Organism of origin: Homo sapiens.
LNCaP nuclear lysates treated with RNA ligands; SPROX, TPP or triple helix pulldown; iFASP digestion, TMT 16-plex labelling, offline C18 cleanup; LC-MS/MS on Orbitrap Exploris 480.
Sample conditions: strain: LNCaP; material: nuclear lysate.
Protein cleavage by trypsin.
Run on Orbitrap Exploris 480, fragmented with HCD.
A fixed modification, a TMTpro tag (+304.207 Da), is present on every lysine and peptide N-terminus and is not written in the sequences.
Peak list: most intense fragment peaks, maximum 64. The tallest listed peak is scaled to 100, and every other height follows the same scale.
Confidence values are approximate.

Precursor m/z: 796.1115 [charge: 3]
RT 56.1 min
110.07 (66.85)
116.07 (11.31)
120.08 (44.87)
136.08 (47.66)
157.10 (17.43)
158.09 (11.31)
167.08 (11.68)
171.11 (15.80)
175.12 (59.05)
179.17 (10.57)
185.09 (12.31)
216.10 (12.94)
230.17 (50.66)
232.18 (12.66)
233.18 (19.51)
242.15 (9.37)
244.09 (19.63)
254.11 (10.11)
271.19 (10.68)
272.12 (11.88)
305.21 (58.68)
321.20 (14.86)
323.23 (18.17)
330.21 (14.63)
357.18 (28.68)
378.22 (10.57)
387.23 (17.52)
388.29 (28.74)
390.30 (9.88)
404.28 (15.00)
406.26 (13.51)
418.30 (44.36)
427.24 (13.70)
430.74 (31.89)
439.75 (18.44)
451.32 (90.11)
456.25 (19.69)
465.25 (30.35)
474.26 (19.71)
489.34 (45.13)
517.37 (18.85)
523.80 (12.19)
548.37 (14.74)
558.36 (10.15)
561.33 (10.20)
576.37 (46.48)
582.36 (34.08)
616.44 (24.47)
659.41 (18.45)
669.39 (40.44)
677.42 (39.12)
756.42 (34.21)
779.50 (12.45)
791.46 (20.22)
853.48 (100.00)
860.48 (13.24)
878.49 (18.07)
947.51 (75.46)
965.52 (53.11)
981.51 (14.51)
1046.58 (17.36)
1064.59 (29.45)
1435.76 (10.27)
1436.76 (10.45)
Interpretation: LASTNSSVLGADLPSSMK
Confidence in the match: 99%
Other contenders: nothing close
Formula: C90[13C]14H178N22[15N]4O34S; Calculated monoisotopic mass: 2385.3071 Da; Precursor error: +2.4 ppm; Matched intensity: 59%; Bond coverage: 13 of 17; Source protein: Treacle protein (TCOF1, Q13428); Residues: 105-122; Species: Homo sapiens; Order not fixed by the main ion series: L9-L13
Assignments: 853.48 [y5] | 451.32 [y1] | 947.51 [b7-H2O] | 305.21 [tag ion] | 965.52 [b7] | 576.37 [b3] | 489.34 [b2] | 418.30 [b1] | 669.39 [y3] | 677.42 [b4] | 756.42 [y4] | 582.36 [y2] | 1064.59 [b8] | 357.18 [internal-LGAD] | 791.46 [b5] | 244.09 [internal-GAD] | 659.41 [b4-H2O] | 878.49 [b6] | 387.23 [internal-SSVL] | 157.10 [internal-PS-CO] | 1046.58 [b8-H2O] | 171.11 [internal-LG] | 548.37 [a3] | 427.24 [y5^2+] | 860.48 [b6-H2O] | 216.10 [internal-TN] | 185.09 [internal-PS] | 272.12 [internal-PSS] | 167.08 [internal-PS-H2O] | 558.36 [b3-H2O] | 254.11 [internal-PSS-H2O] | 390.30 [a1] | 242.15 [internal-LGA]